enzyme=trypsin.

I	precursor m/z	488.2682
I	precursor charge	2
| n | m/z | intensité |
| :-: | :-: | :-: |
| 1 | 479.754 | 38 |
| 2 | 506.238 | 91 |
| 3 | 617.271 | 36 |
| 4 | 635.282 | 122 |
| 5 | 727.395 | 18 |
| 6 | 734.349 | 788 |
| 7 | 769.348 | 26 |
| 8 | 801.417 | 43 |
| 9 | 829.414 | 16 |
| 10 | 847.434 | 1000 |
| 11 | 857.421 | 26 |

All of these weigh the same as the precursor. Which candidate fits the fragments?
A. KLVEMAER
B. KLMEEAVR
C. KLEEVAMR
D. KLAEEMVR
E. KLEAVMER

A, which is KLVEMAER. b and y ions matched in the spectrum: 5 for A, 3 for B, 3 for C, 3 for D and 3 for E.

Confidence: 99%
Peaks accounted for:
parent-NH3++ 479.754
y_4 506.238
y_5-H2O 617.271
y_5 635.282
y_6 734.349
b_7 801.417
y_7 847.434